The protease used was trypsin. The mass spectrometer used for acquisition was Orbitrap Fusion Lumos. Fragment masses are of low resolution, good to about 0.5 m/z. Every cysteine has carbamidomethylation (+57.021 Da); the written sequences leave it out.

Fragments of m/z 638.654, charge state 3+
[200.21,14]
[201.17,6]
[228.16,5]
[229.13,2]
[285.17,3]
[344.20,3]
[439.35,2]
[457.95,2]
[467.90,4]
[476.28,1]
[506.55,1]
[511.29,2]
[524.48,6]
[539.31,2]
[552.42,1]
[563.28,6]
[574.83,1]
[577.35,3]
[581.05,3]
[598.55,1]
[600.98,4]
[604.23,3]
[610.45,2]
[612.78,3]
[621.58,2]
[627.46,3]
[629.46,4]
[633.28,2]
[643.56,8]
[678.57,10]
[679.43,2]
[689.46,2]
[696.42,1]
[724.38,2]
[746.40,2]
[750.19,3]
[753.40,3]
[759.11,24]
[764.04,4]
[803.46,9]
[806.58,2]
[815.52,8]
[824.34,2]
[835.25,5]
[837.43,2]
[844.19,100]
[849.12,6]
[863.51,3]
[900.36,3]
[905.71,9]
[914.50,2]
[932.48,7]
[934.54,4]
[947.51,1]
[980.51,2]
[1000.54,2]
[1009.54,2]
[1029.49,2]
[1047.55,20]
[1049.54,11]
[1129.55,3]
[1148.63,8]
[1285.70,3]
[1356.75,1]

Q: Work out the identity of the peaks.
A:
200.21,a2
228.16,b2
285.17,b3
467.90,y9²⁺
476.28,y4
577.35,y5
629.46,b6
643.56,y12²⁺
678.57,y6 or y13²⁺
746.40,b15-H2O²⁺
759.11,y14²⁺
815.52,y15²⁺
837.43,a8
844.19,y16²⁺
863.51,y8
934.54,y9
980.51,b9
1049.54,y10
1148.63,y11
1285.70,y12
1356.75,y13

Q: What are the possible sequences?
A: NIGICAHVDAGKTTATER (confidence 99%)

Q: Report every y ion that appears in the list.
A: y4, y5, y8, y9, y10, y11, y12, y13, y14, y15 and y16.

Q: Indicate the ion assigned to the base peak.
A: The m/z 844.19 peak is y16²⁺, meaning the last 16 residues (GICAHVDAGKTTATER), charge 2+.

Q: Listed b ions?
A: b2, b3, b6 and b9.

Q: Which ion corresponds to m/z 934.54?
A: At m/z 934.54: y9, corresponding to the last 9 residues (AGKTTATER), charge 1+.